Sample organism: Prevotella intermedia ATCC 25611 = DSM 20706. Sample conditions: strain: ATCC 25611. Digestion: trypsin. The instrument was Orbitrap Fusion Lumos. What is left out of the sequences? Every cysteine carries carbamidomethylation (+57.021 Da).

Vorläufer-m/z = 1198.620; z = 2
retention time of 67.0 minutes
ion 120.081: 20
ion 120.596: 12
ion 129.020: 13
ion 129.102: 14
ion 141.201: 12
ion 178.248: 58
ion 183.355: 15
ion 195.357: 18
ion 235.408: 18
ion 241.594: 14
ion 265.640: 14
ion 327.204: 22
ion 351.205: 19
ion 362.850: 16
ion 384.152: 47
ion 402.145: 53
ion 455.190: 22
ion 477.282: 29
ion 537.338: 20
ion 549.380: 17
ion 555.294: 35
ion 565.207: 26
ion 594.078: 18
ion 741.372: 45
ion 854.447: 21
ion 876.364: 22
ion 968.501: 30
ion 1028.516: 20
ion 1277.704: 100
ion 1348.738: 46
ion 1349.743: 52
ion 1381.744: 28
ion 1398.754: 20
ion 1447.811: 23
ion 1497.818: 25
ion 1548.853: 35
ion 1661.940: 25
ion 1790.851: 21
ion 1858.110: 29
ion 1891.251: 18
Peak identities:
1277.704,y11
1349.743,y12 isotope
384.152,b4-H2O
1348.738,y12
741.372,y6
555.294,y5
1548.853,y14
968.501,y8
1661.940,y15
1447.811,y13
327.204,internal-LVN
455.190,b5-H2O
854.447,y7
537.338,internal-PLVNL
120.081,immonium F
351.205,y3
129.102,y1-H2O
Sequence: ETNGAFDITVAPLVNLWGFGFK
Posterior probability: 90%
Formula: C114H166N26O31
Calculated monoisotopic mass: 2395.2212 Da
Backbone bonds with an ion: 10 of 21
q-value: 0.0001